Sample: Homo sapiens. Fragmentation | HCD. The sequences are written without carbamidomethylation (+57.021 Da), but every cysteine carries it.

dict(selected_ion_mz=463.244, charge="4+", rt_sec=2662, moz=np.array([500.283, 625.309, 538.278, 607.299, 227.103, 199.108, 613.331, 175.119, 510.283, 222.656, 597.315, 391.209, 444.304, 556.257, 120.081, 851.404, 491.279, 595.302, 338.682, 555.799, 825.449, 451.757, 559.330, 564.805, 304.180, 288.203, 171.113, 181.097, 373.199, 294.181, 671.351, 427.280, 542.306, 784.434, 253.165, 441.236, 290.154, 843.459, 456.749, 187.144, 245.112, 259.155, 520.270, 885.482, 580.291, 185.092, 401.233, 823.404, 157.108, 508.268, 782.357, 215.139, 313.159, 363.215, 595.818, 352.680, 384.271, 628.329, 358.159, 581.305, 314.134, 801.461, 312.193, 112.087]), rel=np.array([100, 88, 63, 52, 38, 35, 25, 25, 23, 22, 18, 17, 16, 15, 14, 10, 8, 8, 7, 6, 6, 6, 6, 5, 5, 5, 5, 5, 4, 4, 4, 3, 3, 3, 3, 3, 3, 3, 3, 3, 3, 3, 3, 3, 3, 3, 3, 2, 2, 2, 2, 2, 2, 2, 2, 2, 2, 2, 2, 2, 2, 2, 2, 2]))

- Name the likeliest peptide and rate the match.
  RFSFSPEPTLEDIRR (very high)

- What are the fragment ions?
  112.087 → imm(R-NH3)
120.081 → imm(F)
157.108 → y1-H2O
171.113 → int(PT-CO)
175.119 → y1
181.097 → int(PT-H2O)
185.092 → int(SP)
187.144 → int(TL-CO)
199.108 → int(PT)
215.139 → int(TL)
222.656 → y3++
227.103 → int(PE)
294.181 → int(PTL-H2O)
304.180 → b2
312.193 → int(PTL)
313.159 → b5++
314.134 → int(SPE)
352.680 → b6-H2O++
358.159 → int(LED)
363.215 → a3
373.199 → b3-H2O
391.209 → b3
401.233 → y6++
427.280 → y3-NH3
441.236 → int(EPTL)
444.304 → y3
451.757 → y7++
491.279 → y8-H2O++
500.283 → y8++
510.283 → a4
520.270 → b4-H2O
538.278 → b4
542.306 → y4-NH3
555.799 → y9-H2O++
559.330 → y4
564.805 → y9++
597.315 → a5
607.299 → b5-H2O
613.331 → y10++
625.309 → b5
671.351 → y5-NH3
784.434 → y6-NH3
801.461 → y6
851.404 → b7
885.482 → y7-NH3

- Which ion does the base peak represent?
  m/z 500.283 is assigned as y8++, that is, the last 8 residues (PTLEDIRR), charge 2+.

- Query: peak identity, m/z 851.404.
  The peak at m/z 851.404 belongs to b7, i.e. the first 7 residues (RFSFSPE), charge 1+.

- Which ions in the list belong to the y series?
  y1, y3, y4, y6, y7, y8, y9 and y10.